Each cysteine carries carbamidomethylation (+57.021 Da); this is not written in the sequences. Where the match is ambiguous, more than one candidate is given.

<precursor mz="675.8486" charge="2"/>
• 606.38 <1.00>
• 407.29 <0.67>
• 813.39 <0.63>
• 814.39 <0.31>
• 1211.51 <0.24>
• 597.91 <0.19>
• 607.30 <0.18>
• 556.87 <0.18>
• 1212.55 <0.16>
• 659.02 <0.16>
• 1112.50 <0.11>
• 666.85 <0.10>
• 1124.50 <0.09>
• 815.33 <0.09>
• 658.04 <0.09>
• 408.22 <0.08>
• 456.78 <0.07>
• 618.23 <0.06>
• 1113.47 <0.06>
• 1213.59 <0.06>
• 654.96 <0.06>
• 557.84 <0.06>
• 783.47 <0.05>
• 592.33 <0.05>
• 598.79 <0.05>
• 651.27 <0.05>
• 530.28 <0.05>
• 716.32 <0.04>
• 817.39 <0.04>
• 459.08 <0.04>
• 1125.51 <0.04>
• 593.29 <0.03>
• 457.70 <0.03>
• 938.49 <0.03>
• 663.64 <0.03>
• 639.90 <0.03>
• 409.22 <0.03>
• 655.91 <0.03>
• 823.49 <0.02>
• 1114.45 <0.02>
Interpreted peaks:
651.27: y5
666.85: precursor-H2O++
783.47: b8-H2O
823.49: y7
938.49: y8
1124.50: y10
1125.51: y10 iso1
Ranking:
1. LIDADTATFLDR [strong, 90%]
Intensity explained: 7%
Bond coverage: 4 of 11
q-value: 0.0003
Observed mass: 1349.683 Da
Stretches of unproven order: D3-A4, T6-A7, T8-R12

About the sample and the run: Enzyme: trypsin. Note that fragmentation was by CID. Fragment tolerance: 0.5 m/z.